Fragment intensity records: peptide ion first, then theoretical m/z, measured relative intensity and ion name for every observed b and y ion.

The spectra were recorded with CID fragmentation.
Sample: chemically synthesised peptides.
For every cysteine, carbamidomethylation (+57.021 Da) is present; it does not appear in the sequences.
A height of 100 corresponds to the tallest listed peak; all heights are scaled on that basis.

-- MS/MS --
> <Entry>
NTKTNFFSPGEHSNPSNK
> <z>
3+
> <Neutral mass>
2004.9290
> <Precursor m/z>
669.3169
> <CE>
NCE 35
| No. | m/z | abundance | assignment |
| ---: | ---: | ---: | ---: |
| 1 | 216.098 | 3 | b2 |
| 2 | 261.156 | 3 | y2 |
| 3 | 344.193 | 3 | b3 |
| 4 | 348.188 | 1 | y3 |
| 5 | 353.680 | 1 | b6 2+ |
| 6 | 392.191 | 8 | y7 2+ |
| 7 | 427.214 | 7 | b7 2+ |
| 8 | 445.241 | 20 | y4 |
| 9 | 456.712 | 3 | y8 2+ |
| 10 | 470.730 | 2 | b8 2+ |
| 11 | 485.223 | 4 | y9 2+ |
| 12 | 533.749 | 100 | y10 2+ |
| 13 | 547.767 | 2 | b10 2+ |
| 14 | 559.283 | 11 | y5 |
| 15 | 577.265 | 24 | y11 2+ |
| 16 | 612.288 | 4 | b11 2+ |
| 17 | 646.315 | 27 | y6 |
| 18 | 650.799 | 53 | y12 2+ |
| 19 | 680.818 | 3 | b12 2+ |
| 20 | 706.352 | 12 | b6 |
| 21 | 724.334 | 14 | y13 2+ |
| 22 | 781.355 | 32 | y14 2+ |
| 23 | 783.374 | 23 | y7 |
| 24 | 829.882 | 2 | b15 2+ |
| 25 | 831.879 | 71 | y15 2+ |
| 26 | 853.420 | 7 | b7 |
| 27 | 873.398 | 8 | b16 2+ |
| 28 | 895.926 | 26 | y16 2+ |
| 29 | 912.417 | 4 | y8 |
| 30 | 930.419 | 13 | b17 2+ |
| 31 | 940.452 | 19 | b8 |
| 32 | 946.450 | 4 | y17 2+ |
| 33 | 969.438 | 6 | y9 |
| 34 | 1066.491 | 25 | y10 |
| 35 | 1094.526 | 1 | b10 |
| 36 | 1153.523 | 9 | y11 |
| 37 | 1223.569 | 2 | b11 |

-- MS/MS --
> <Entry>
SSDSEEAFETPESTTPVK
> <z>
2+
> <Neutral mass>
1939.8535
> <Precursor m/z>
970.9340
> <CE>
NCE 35
| No. | m/z | abundance | assignment |
| ---: | ---: | ---: | ---: |
| 1 | 343.234 | 6 | y3 |
| 2 | 444.282 | 4 | y4 |
| 3 | 506.173 | 2 | b5 |
| 4 | 545.329 | 2 | y5 |
| 5 | 632.361 | 7 | y6 |
| 6 | 635.216 | 6 | b6 |
| 7 | 653.830 | 1 | y12 2+ |
| 8 | 706.253 | 14 | b7 |
| 9 | 761.404 | 2 | y7 |
| 10 | 826.388 | 2 | y15 2+ |
| 11 | 853.321 | 22 | b8 |
| 12 | 858.457 | 100 | y8 |
| 13 | 959.504 | 76 | y9 |
| 14 | 982.364 | 11 | b9 |
| 15 | 1083.411 | 37 | b10 |
| 16 | 1088.547 | 66 | y10 |
| 17 | 1235.615 | 63 | y11 |
| 18 | 1306.652 | 30 | y12 |
| 19 | 1309.507 | 5 | b12 |
| 20 | 1396.539 | 2 | b13 |
| 21 | 1435.695 | 15 | y13 |
| 22 | 1497.586 | 4 | b14 |
| 23 | 1564.738 | 2 | y14 |
| 24 | 1598.634 | 12 | b15 |
| 25 | 1794.755 | 5 | b17 |

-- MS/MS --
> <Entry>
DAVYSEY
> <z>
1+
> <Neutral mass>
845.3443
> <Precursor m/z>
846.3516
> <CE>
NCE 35
| No. | m/z | abundance | assignment |
| ---: | ---: | ---: | ---: |
| 1 | 286.140 | 12 | b3 |
| 2 | 311.124 | 3 | y2 |
| 3 | 398.156 | 6 | y3 |
| 4 | 449.203 | 23 | b4 |
| 5 | 536.235 | 22 | b5 |
| 6 | 561.219 | 45 | y4 |
| 7 | 660.288 | 13 | y5 |
| 8 | 665.278 | 100 | b6 |
| 9 | 731.325 | 1 | y6 |

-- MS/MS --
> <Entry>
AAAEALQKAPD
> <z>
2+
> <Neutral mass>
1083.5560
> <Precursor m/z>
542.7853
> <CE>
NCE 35
| No. | m/z | abundance | assignment |
| ---: | ---: | ---: | ---: |
| 1 | 231.098 | 50 | y2 |
| 2 | 302.135 | 3 | y3 |
| 3 | 392.222 | 4 | b8 2+ |
| 4 | 414.198 | 2 | b5 |
| 5 | 427.740 | 4 | b9 2+ |
| 6 | 430.230 | 4 | y4 |
| 7 | 471.748 | 3 | y9 2+ |
| 8 | 476.267 | 8 | b10 2+ |
| 9 | 507.267 | 2 | y10 2+ |
| 10 | 527.282 | 5 | b6 |
| 11 | 558.288 | 2 | y5 |
| 12 | 655.341 | 4 | b7 |
| 13 | 671.372 | 2 | y6 |
| 14 | 742.409 | 2 | y7 |
| 15 | 783.436 | 5 | b8 |
| 16 | 854.473 | 100 | b9 |
| 17 | 871.452 | 2 | y8 |

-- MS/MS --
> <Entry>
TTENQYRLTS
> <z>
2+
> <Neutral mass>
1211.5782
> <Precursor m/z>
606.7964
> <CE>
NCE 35
| No. | m/z | abundance | assignment |
| ---: | ---: | ---: | ---: |
| 1 | 203.103 | 5 | b2 |
| 2 | 207.098 | 4 | y2 |
| 3 | 320.182 | 2 | y3 |
| 4 | 332.145 | 2 | b3 |
| 5 | 441.227 | 1 | y7 2+ |
| 6 | 446.188 | 4 | b4 |
| 7 | 447.209 | 4 | b7 2+ |
| 8 | 476.283 | 13 | y4 |
| 9 | 503.751 | 11 | b8 2+ |
| 10 | 505.749 | 11 | y8 2+ |
| 11 | 554.275 | 100 | b9 2+ |
| 12 | 556.273 | 7 | y9 2+ |
| 13 | 574.247 | 12 | b5 |
| 14 | 639.346 | 14 | y5 |
| 15 | 737.310 | 4 | b6 |
| 16 | 767.405 | 5 | y6 |
| 17 | 881.448 | 10 | y7 |
| 18 | 893.411 | 11 | b7 |
| 19 | 1006.495 | 15 | b8 |
| 20 | 1010.490 | 11 | y8 |

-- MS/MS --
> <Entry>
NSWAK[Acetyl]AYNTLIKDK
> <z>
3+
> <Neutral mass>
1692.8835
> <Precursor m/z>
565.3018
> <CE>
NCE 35
| No. | m/z | abundance | assignment |
| ---: | ---: | ---: | ---: |
| 1 | 202.082 | 4 | b2 |
| 2 | 359.229 | 1 | y6 2+ |
| 3 | 388.162 | 8 | b3 |
| 4 | 390.235 | 1 | y3 |
| 5 | 416.250 | 2 | y7 2+ |
| 6 | 459.199 | 2 | b4 |
| 7 | 489.227 | 1 | b8 2+ |
| 8 | 497.782 | 11 | y8 2+ |
| 9 | 503.319 | 3 | y4 |
| 10 | 533.301 | 13 | y9 2+ |
| 11 | 539.751 | 5 | b9 2+ |
| 12 | 616.403 | 2 | y5 |
| 13 | 618.353 | 14 | y10 2+ |
| 14 | 653.872 | 73 | y11 2+ |
| 15 | 717.451 | 2 | y6 |
| 16 | 746.912 | 100 | y12 2+ |
| 17 | 774.396 | 2 | b13 2+ |
| 18 | 790.428 | 15 | y13 2+ |
| 19 | 831.493 | 1 | y7 |

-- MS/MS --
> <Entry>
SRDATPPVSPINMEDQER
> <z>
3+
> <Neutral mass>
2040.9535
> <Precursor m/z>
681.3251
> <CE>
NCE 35
| No. | m/z | abundance | assignment |
| ---: | ---: | ---: | ---: |
| 1 | 304.162 | 3 | y2 |
| 2 | 314.656 | 3 | b6 2+ |
| 3 | 363.182 | 7 | b7 2+ |
| 4 | 404.169 | 3 | y6 2+ |
| 5 | 412.717 | 10 | b8 2+ |
| 6 | 432.220 | 8 | y3 |
| 7 | 456.233 | 19 | b9 2+ |
| 8 | 461.190 | 6 | y7 2+ |
| 9 | 504.759 | 11 | b10 2+ |
| 10 | 517.732 | 2 | y8 2+ |
| 11 | 531.252 | 30 | b5 |
| 12 | 547.247 | 15 | y4 |
| 13 | 561.301 | 18 | b11 2+ |
| 14 | 566.259 | 100 | y9 2+ |
| 15 | 609.775 | 61 | y10 2+ |
| 16 | 618.323 | 17 | b12 2+ |
| 17 | 628.305 | 1 | b6 |
| 18 | 659.309 | 4 | y11 2+ |
| 19 | 676.290 | 7 | y5 |
| 20 | 748.364 | 14 | b14 2+ |
| 21 | 756.362 | 37 | y13 2+ |
| 22 | 805.878 | 5 | b15 2+ |
| 23 | 807.330 | 14 | y6 |
| 24 | 824.426 | 31 | b8 |
| 25 | 869.907 | 6 | b16 2+ |
| 26 | 899.917 | 1 | y16 2+ |
| 27 | 911.458 | 49 | b9 |
| 28 | 921.373 | 25 | y7 |
| 29 | 934.428 | 8 | b17 2+ |
| 30 | 1034.457 | 5 | y8 |
| 31 | 1121.595 | 4 | b11 |
| 32 | 1131.510 | 17 | y9 |
| 33 | 1218.542 | 7 | y10 |

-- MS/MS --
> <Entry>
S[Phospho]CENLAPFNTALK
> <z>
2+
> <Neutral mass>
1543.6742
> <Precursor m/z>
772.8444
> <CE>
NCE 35
| No. | m/z | abundance | assignment |
| ---: | ---: | ---: | ---: |
| 1 | 328.036 | 1 | b2 |
| 2 | 331.234 | 1 | y3 |
| 3 | 432.282 | 3 | y4 |
| 4 | 457.079 | 2 | b3 |
| 5 | 544.809 | 1 | y10 2+ |
| 6 | 546.325 | 3 | y5 |
| 7 | 571.122 | 3 | b4 |
| 8 | 609.330 | 1 | y11 2+ |
| 9 | 684.206 | 29 | b5 |
| 10 | 689.345 | 1 | y12 2+ |
| 11 | 693.393 | 3 | y6 |
| 12 | 755.243 | 20 | b6 |
| 13 | 790.446 | 100 | y7 |
| 14 | 861.483 | 47 | y8 |
| 15 | 974.567 | 8 | y9 |
| 16 | 1088.610 | 8 | y10 |
| 17 | 1217.652 | 1 | y11 |
| 18 | 1398.576 | 2 | b12 |

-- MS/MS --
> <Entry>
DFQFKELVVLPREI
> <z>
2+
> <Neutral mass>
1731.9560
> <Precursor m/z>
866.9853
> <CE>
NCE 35
| No. | m/z | abundance | assignment |
| ---: | ---: | ---: | ---: |
| 1 | 263.103 | 2 | b2 |
| 2 | 391.161 | 13 | b3 |
| 3 | 417.246 | 4 | y3 |
| 4 | 514.298 | 100 | y4 |
| 5 | 538.230 | 15 | b4 |
| 6 | 598.374 | 3 | y10 2+ |
| 7 | 610.340 | 2 | b10 2+ |
| 8 | 627.382 | 86 | y5 |
| 9 | 666.325 | 4 | b5 |
| 10 | 671.908 | 4 | y11 2+ |
| 11 | 726.451 | 80 | y6 |
| 12 | 735.938 | 7 | y12 2+ |
| 13 | 736.917 | 5 | b12 2+ |
| 14 | 795.367 | 18 | b6 |
| 15 | 801.438 | 15 | b13 2+ |
| 16 | 809.472 | 56 | y13 2+ |
| 17 | 825.519 | 53 | y7 |
| 18 | 908.451 | 19 | b7 |
| 19 | 938.603 | 51 | y8 |
| 20 | 1007.520 | 27 | b8 |
| 21 | 1067.646 | 69 | y9 |
| 22 | 1106.588 | 32 | b9 |
| 23 | 1195.741 | 25 | y10 |
| 24 | 1219.672 | 42 | b10 |
| 25 | 1342.809 | 13 | y11 |

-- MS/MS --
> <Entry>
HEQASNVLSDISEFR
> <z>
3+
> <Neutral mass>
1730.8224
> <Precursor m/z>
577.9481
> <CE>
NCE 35
| No. | m/z | abundance | assignment |
| ---: | ---: | ---: | ---: |
| 1 | 175.119 | 2 | y1 |
| 2 | 277.122 | 1 | b5 2+ |
| 3 | 322.187 | 25 | y2 |
| 4 | 326.177 | 2 | y5 2+ |
| 5 | 334.143 | 4 | b6 2+ |
| 6 | 383.690 | 65 | y6 2+ |
| 7 | 395.167 | 2 | b3 |
| 8 | 427.206 | 12 | y7 2+ |
| 9 | 440.220 | 93 | b8 2+ |
| 10 | 451.230 | 43 | y3 |
| 11 | 466.204 | 6 | b4 |
| 12 | 483.736 | 70 | b9 2+ |
| 13 | 533.282 | 5 | y9 2+ |
| 14 | 538.262 | 100 | y4 |
| 15 | 541.249 | 22 | b10 2+ |
| 16 | 553.237 | 5 | b5 |
| 17 | 590.304 | 3 | y10 2+ |
| 18 | 597.791 | 80 | b11 2+ |
| 19 | 633.820 | 3 | y11 2+ |
| 20 | 641.307 | 70 | b12 2+ |
| 21 | 651.346 | 22 | y5 |
| 22 | 667.279 | 25 | b6 |
| 23 | 669.338 | 2 | y12 2+ |
| 24 | 705.828 | 23 | b13 2+ |
| 25 | 766.348 | 98 | b7 |
| 26 | 779.363 | 21 | b14 2+ |
| 27 | 853.405 | 81 | y7 |
| 28 | 879.432 | 12 | b8 |
| 29 | 966.489 | 21 | y8 |
| 30 | 1081.491 | 22 | b10 |

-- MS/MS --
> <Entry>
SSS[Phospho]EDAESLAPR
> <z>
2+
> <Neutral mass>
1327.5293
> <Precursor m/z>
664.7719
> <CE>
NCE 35
| No. | m/z | abundance | assignment |
| ---: | ---: | ---: | ---: |
| 1 | 272.172 | 73 | y2 |
| 2 | 336.687 | 1 | y6 2+ |
| 3 | 343.209 | 100 | y3 |
| 4 | 456.293 | 16 | y4 |
| 5 | 471.112 | 6 | b4 |
| 6 | 494.241 | 1 | y9 2+ |
| 7 | 543.325 | 71 | y5 |
| 8 | 586.139 | 8 | b5 |
| 9 | 621.256 | 1 | y11 2+ |
| 10 | 672.367 | 26 | y6 |
| 11 | 743.405 | 20 | y7 |
| 12 | 786.219 | 13 | b7 |
| 13 | 858.432 | 17 | y8 |
| 14 | 873.251 | 2 | b8 |
| 15 | 986.335 | 17 | b9 |
| 16 | 987.474 | 7 | y9 |
| 17 | 1057.372 | 20 | b10 |

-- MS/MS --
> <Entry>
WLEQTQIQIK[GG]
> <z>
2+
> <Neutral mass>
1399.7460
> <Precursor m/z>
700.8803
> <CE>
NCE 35
| No. | m/z | abundance | assignment |
| ---: | ---: | ---: | ---: |
| 1 | 261.156 | 100 | y1 |
| 2 | 300.171 | 30 | b2 |
| 3 | 372.224 | 3 | y5 2+ |
| 4 | 374.240 | 98 | y2 |
| 5 | 429.213 | 15 | b3 |
| 6 | 486.777 | 3 | y7 2+ |
| 7 | 502.298 | 51 | y3 |
| 8 | 551.299 | 9 | y8 2+ |
| 9 | 557.272 | 33 | b4 |
| 10 | 607.841 | 12 | y9 2+ |
| 11 | 615.382 | 74 | y4 |
| 12 | 658.320 | 32 | b5 |
| 13 | 743.441 | 18 | y5 |
| 14 | 786.378 | 31 | b6 |
| 15 | 844.489 | 39 | y6 |
| 16 | 899.462 | 78 | b7 |
| 17 | 972.547 | 25 | y7 |
| 18 | 1027.521 | 56 | b8 |
| 19 | 1101.590 | 71 | y8 |
| 20 | 1140.605 | 78 | b9 |
| 21 | 1214.674 | 3 | y9 |